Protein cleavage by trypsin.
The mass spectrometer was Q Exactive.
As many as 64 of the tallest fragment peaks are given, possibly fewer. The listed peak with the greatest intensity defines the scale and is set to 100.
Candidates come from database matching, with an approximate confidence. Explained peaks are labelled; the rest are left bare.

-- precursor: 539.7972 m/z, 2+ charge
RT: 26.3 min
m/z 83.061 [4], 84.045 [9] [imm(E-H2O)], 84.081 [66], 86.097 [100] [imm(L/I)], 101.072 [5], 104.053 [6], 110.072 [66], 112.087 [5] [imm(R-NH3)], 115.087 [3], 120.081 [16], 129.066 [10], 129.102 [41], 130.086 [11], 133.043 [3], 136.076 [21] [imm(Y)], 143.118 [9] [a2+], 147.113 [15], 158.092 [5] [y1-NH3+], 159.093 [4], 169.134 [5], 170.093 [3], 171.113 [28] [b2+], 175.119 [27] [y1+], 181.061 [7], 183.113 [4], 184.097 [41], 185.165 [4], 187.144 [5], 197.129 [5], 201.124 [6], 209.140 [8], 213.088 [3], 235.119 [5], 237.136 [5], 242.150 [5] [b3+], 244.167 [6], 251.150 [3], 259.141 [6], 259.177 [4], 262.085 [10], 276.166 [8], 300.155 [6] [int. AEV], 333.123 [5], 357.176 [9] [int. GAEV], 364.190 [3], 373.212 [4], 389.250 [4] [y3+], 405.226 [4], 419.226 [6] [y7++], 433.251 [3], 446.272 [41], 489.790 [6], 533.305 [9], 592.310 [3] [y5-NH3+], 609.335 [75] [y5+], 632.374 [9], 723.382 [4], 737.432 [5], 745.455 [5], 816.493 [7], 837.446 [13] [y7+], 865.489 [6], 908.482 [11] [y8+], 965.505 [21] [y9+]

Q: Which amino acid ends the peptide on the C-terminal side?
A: Residue: arginine (R).

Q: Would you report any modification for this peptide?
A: Modifications to report: none.

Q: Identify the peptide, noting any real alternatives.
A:
#1 LGAEVGYTIR (fairly high)

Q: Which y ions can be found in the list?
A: y1, y3, y5, y7, y8 and y9.